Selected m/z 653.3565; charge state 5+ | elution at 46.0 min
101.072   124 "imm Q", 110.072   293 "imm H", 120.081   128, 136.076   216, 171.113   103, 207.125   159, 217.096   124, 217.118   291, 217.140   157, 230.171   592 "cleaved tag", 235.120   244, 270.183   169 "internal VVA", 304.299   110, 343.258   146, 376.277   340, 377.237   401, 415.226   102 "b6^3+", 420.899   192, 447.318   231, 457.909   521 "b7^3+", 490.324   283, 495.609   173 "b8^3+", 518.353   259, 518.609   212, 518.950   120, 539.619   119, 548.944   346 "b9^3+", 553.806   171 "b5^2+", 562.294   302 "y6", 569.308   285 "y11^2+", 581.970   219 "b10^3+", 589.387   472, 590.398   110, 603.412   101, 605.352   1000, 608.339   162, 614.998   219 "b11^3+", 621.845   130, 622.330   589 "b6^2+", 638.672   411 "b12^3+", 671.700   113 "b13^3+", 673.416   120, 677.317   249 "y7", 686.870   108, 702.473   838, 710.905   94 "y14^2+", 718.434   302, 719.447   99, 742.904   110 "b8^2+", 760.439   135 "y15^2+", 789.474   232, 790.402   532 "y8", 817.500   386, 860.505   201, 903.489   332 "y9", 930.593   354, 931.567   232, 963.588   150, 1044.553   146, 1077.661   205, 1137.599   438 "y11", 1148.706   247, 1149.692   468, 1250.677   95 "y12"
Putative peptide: (+229.16)-K(+229.16)TC(+57.02)EEHQLC(+57.02)VVAVLPHILDTGATGR
Est. probability: 99%
Calculated monoisotopic mass: 3261.7368 Da
Precursor mass error: +2.9 ppm
Share of listed intensity explained: 40%
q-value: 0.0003
Source protein: Protein disulfide-isomerase A6 (Pdia6, Q63081)
Neutral mass: 3261.746 Da
Order not fixed by the main ion series: K1-E5, P15-H16, T20-R25

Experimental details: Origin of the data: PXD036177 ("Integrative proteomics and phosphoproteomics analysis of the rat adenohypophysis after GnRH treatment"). This one is from Rattus norvegicus. Experimental condition: material: adenohypophysis; multiplexed conditions: negative control and GnRH (gonadorelin) treated. Cleaved with trypsin. How were the spectra acquired? On Q Exactive HF, using HCD.